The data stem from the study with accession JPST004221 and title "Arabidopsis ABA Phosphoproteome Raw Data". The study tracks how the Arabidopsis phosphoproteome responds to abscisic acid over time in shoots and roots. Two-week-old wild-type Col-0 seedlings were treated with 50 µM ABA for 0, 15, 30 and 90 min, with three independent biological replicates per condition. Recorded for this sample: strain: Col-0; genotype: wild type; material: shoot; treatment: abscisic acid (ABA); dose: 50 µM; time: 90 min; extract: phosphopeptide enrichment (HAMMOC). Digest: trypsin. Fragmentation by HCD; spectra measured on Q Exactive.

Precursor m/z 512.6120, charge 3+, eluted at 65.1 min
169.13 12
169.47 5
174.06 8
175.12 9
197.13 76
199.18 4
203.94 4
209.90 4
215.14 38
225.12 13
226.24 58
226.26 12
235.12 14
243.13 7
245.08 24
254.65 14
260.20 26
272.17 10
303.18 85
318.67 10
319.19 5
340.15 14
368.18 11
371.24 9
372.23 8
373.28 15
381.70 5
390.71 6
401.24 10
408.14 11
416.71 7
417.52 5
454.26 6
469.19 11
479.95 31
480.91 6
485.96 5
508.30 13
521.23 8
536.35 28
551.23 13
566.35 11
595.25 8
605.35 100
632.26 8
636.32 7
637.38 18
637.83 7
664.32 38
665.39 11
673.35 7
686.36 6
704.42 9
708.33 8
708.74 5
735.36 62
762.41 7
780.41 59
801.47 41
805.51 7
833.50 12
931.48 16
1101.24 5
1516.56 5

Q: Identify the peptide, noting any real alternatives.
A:
1. RLS(+79.97)NLAPVPHVPR (0.99)

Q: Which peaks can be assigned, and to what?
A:
169.13,PV-CO internal
175.12,y1
197.13,PV internal
235.12,PH internal
254.65,y4++
272.17,y2
303.18,y5++
319.19,b6-H3PO4++
368.18,b6++
371.24,y3
401.24,y7++
416.71,b7++
479.95,parent-H3PO4+++
508.30,y4
551.23,b4
566.35,b5-H3PO4
605.35,y5
636.32,a5
637.38,b6-H3PO4
664.32,b5
704.42,y6
735.36,b6
801.47,y7
833.50,b8-H3PO4
931.48,b8